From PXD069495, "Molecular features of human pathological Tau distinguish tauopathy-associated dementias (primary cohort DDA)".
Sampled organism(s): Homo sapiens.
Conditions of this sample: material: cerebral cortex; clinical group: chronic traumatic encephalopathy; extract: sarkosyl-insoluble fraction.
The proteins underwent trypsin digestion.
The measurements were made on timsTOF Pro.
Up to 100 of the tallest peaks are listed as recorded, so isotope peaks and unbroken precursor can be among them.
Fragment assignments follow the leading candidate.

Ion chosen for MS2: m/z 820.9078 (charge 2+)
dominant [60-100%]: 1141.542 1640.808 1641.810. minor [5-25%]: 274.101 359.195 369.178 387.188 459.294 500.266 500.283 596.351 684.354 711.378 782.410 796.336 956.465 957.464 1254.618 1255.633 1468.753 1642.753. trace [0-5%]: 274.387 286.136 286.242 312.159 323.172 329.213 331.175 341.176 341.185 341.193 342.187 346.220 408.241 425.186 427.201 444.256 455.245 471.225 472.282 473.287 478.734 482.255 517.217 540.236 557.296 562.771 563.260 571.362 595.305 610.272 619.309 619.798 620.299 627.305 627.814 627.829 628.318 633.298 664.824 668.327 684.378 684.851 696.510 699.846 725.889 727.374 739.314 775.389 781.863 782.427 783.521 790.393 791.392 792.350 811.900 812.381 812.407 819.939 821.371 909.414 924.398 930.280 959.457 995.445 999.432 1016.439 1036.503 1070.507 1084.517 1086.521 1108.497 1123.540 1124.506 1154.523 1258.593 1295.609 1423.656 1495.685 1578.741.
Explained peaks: 274.101 -> b3+, 369.178 -> b4-H2O+, 387.188 -> b4+, 459.294 -> y4+, 478.734 -> y8++, 482.255 -> b5-H2O+, 500.266 -> b5+, 557.296 -> b6+, 562.771 -> y10-NH3++, 596.351 -> y5+, 619.309 -> y11-NH3++, 627.814 -> y11++, 628.318 -> y11++ M+1, 668.327 -> b7-NH3+, 684.354 -> y12++, 684.851 -> y12++ M+1, 711.378 -> y6+, 725.889 -> y13-H2O++, 782.410 -> y7+, 811.900 -> prec-H2O++, 812.381 -> prec-NH3++, 956.465 -> y8+, 957.464 -> y8+ M+1, 1084.517 -> y9+, 1123.540 -> y10-H2O+, 1124.506 -> y10-NH3+, 1141.542 -> y10+, 1254.618 -> y11+, 1295.609 -> b12+, 1423.656 -> b13+, 1468.753 -> y13+, 1640.808 -> prec+, 1641.810 -> prec+ M+1
Candidate: GDTLIGQC[+71.0371]ADHLQAK [almost certain, 99%]
Mods: propionamide on C8 | Formula: C68H113N21O24S | Calculated monoisotopic mass: 1639.7988 Da | Precursor mass error: +1.4 ppm | Bonds covered: 12 of 14 | Protein's organism: Homo sapiens | Precursor neutral mass: 1639.801 Da | Order not shown by the fragments: G1-D2, A14-K15